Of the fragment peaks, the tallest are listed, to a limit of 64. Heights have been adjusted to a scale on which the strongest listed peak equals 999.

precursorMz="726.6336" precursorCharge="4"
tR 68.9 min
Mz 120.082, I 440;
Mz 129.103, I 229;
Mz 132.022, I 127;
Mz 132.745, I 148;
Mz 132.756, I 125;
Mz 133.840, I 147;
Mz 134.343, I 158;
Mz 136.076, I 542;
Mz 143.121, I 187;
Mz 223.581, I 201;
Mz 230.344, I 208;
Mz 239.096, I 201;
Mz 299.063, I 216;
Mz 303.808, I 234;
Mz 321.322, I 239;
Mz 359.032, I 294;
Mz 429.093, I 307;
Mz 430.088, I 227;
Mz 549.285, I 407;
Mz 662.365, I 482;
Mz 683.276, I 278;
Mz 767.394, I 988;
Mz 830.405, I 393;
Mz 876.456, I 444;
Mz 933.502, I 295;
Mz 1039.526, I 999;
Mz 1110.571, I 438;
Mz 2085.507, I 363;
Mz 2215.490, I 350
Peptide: RPWFAGDKITFVDFLAYDVLDMKR [strong]
Monoisotopic mass: 2902.4840 Da
Mass error: +7.3 ppm
Cleavages seen: 7 of 23
Protein match: Glutathione S-transferase Mu 5 (GSTM5, P46439)
Protein positions: 145-168
Species: Homo sapiens
Precursor neutral mass: 2902.505 Da
Order not shown by the fragments: R1-D7, K8-D13, F14-L15, D18-V19, D21-R24
Fragment ions: 1039.526 y8; 767.394 b13++; 136.076 immonium Y; 662.365 y5; 876.456 y7; 120.082 immonium F; 1110.571 y9; 549.285 y4; 830.405 b7

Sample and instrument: The sample originates from Homo sapiens. For digestion, trypsin was used. Tandem mass spectra were obtained by HCD.